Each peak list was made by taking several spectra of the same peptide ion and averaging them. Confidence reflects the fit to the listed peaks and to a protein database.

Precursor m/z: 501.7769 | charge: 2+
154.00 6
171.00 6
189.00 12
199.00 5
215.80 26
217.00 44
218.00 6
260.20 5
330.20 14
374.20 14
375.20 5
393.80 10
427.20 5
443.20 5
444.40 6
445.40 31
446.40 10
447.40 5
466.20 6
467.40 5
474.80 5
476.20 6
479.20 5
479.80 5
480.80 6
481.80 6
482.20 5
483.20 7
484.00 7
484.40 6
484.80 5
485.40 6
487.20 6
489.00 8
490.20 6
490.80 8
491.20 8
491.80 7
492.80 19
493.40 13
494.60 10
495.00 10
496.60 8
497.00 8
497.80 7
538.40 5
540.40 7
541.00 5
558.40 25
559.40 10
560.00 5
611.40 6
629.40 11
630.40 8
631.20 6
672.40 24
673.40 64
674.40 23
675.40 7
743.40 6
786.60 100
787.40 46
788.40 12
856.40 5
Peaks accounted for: {"y(2) +IK": 260.20, "y(3) +N": 374.20, "y(4) +A": 445.40, "y(6) +DL": 673.40, "y(7) +I": 786.60, "y(7)(2+)": 393.80, "b(2) +SE": 217.00, "b(3) +I": 330.20, "b(6) +DLA": 629.40, "b(7) +N": 743.40, "b(8) +I": 856.40, "b(2)-H2O": 199.00, "b(4)-H2O": 427.20, "b(6)-H2O": 611.40, "a(2)": 189.00, "y(5) or b(5)": 558.40, "parent-H2O(2+)": 492.80, "y(3)+i": 375.20, "y(4)+i": 446.40, "y(6)+i": 674.40, "y(7)+i": 787.40}
What it could be:
1. SEIDLANIK (99%)
Order not shown by the fragments: S1-E2, D4-L5

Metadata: The analysed material came from Danio rerio. The fragmentation method was CID. Fragment tolerance: 0.5 m/z.